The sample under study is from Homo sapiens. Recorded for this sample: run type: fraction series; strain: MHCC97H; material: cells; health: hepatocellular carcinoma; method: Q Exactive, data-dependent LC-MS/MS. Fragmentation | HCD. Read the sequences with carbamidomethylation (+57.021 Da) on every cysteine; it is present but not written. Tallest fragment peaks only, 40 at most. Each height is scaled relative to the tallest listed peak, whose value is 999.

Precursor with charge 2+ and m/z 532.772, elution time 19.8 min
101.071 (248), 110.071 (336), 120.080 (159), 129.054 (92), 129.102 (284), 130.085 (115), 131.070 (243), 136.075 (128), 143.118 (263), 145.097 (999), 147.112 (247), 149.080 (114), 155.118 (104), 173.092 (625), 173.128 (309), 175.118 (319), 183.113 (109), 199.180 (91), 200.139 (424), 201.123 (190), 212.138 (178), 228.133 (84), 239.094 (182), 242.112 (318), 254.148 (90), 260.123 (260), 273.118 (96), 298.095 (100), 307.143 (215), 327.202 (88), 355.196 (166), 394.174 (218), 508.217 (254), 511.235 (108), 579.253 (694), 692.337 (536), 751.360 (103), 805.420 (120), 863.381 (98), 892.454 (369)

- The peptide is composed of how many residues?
  Its length is 10 residues.

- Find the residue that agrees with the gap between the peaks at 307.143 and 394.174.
  The observed gap, 87.031, agrees with the residue mass of serine (S), 87.032.

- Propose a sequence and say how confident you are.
  TASLIANSCK
Chance of being right: 99%

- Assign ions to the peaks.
  147.112 -> y1+, 307.143 -> y2+, 394.174 -> y3+, 508.217 -> y4+, 579.253 -> y5+, 692.337 -> y6+, 805.420 -> y7+, 892.454 -> y8+, 173.092 -> b2+, 260.123 -> b3+, 129.102 -> y1-H2O+, 130.085 -> y1-NH3+, 242.112 -> b3-H2O+, 355.196 -> b4-H2O+, 145.097 -> a2+, 173.128 -> internal SL-CO, 183.113 -> internal SL-H2O, 201.123 -> internal SL, 273.118 -> internal ANS

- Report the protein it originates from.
  All trans-polyprenyl-diphosphate synthase PDSS1 (PDSS1, Q5T2R2), residues 267 to 276.

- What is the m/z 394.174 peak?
  The ion y3+ accounts for m/z 394.174: the last 3 residues (SCK), charge 1+.

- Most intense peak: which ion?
  The peak at m/z 145.097 belongs to a2+, i.e. the first 2 residues (TA), charge 1+, minus CO.